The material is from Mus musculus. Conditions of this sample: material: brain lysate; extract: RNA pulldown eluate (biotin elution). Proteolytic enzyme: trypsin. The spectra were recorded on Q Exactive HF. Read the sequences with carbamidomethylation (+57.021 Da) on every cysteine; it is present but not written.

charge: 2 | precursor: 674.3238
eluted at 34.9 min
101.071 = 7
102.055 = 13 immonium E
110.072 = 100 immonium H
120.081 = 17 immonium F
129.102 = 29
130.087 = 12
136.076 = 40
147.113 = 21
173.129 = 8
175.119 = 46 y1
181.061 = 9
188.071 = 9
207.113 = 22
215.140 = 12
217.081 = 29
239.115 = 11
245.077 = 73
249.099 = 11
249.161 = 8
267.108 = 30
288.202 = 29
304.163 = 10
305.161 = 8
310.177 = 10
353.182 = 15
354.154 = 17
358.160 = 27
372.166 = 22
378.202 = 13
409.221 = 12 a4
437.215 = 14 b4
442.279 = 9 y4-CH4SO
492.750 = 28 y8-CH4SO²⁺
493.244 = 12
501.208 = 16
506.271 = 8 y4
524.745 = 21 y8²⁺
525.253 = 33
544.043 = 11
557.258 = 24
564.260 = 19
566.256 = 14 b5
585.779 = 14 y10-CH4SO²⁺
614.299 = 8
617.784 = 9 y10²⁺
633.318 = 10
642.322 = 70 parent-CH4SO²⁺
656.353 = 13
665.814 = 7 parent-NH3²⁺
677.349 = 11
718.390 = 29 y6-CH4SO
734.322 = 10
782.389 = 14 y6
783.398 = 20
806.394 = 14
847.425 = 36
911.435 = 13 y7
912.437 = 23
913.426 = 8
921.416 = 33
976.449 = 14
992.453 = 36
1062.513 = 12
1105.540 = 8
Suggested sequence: LGEHEFEALM[+15.9949]R 0.99
Chemical formula: C58H90N16O19S | Calculated monoisotopic mass: 1346.6289 Da | Bond coverage: 6 of 10 | Species: Mus musculus | Order not shown by the fragments: G2-E3, F6-E7, A8-M10